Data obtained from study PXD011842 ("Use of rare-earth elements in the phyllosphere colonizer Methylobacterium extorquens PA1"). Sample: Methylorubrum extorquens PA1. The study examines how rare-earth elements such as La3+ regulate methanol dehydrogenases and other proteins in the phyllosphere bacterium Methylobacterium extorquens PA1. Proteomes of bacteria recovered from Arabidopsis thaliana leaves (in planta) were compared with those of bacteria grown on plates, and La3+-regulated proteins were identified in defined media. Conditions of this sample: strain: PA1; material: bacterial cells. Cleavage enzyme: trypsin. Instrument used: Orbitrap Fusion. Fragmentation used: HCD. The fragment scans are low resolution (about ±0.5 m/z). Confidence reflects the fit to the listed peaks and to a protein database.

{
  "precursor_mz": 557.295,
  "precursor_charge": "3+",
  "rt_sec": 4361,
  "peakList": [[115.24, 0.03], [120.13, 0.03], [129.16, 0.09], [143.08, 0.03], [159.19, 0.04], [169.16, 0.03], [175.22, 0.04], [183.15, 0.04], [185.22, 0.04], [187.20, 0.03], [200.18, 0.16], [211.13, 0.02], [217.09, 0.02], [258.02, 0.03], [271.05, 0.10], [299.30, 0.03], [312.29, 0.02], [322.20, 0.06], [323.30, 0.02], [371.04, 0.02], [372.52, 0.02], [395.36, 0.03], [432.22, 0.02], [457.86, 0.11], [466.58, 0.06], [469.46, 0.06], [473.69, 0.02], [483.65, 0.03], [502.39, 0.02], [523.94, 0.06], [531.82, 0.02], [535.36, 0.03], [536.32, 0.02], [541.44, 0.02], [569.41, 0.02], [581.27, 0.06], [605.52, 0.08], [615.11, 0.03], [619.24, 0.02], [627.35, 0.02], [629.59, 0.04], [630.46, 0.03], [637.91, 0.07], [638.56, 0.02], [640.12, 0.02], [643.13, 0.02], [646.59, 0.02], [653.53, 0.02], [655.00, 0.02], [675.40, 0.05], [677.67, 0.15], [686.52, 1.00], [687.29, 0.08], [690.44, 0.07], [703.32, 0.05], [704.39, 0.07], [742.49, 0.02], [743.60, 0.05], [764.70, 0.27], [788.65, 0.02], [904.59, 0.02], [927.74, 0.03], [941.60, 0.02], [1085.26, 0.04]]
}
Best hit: AAGVPLDDVMAELGRR, probability 99%
Modified residues: none | Calculated mass: 1668.8617 Da | Share of listed intensity explained: 52% | Cleavages seen: 7 of 15 | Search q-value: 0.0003 | Protein match: Phosphoribosyl-ATP pyrophosphatase (hisE, A0A2N9ARZ1) | Position in protein: 86-101 | Organism: Methylorubrum extorquens | Residues the ladder does not order: D8-R15
Peak identities:
686.52 → y12 2+
764.70 → y14 2+
200.18 → b3
677.67 → y12-H2O 2+ or y12-NH3 2+
271.05 → a4
637.91 → y11 2+
523.94 → y9 2+
581.27 → y10 2+
175.22 → y1
143.08 → b2
299.30 → b4